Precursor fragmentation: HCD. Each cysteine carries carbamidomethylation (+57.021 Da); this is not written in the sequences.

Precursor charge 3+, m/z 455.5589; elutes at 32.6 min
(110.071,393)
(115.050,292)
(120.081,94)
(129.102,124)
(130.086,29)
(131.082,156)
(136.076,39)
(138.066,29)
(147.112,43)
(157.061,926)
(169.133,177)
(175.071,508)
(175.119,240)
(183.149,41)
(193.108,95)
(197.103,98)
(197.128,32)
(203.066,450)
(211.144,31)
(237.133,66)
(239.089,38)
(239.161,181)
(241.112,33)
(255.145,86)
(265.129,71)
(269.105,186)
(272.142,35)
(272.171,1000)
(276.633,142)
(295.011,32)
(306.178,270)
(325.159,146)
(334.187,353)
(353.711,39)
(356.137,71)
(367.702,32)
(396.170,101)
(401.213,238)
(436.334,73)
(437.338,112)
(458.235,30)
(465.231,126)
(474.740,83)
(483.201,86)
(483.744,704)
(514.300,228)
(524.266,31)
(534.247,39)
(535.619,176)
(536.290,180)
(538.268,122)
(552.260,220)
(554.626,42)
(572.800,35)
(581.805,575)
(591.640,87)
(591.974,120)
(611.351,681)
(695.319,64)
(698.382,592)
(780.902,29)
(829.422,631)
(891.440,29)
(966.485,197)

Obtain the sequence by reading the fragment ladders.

The precursor's neutral mass is 1363.655 Da, given m/z 455.5589 and charge 3+.

y fragments, read from the C-terminus, starting with one water and one proton (19.018):
y1 175.119: +156.101 = R
y2 272.171: +97.052 = P
y3 401.213: +129.042 = E
y4 514.300: +113.087 = L/I
y5 611.351: +97.051 = P
y6 698.382: +87.031 = S
y7 829.422: +131.040 = M
y8 966.485: +137.063 = H
What is left from the last y ion to MH+: 398.18 = an unread stretch

Together the steps give [398.18 Da]HMSPLEPR, with each open stretch written as its mass. Leu and Ile weigh the same, so both are written L.

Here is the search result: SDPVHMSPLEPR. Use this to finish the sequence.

Gap 398.18 -> SDPV (398.180)
The peptide's calculated mass is 1363.655 Da.

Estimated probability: 0.99
Peak annotations: 110.071 is Imm-H; 169.133 is int(PV-CO); 175.071 is a2; 175.119 is y1; 183.149 is int(PL-CO); 197.128 is int(PV); 203.066 is b2; 211.144 is int(PL); 237.133 is int(VH); 241.112 is int(HM-CO); 255.145 is y2-NH3; 269.105 is int(HM); 272.171 is y2; 306.178 is y5++; 334.187 is int(PVH); 356.137 is int(HMS); 401.213 is y3; 465.231 is int(PVHM); 474.740 is y8-H2O++; 483.744 is y8++; 514.300 is y4; 552.260 is int(PVHMS); 572.800 is y10-H2O++; 581.805 is y10++; 611.351 is y5; 698.382 is y6; 829.422 is y7; 966.485 is y8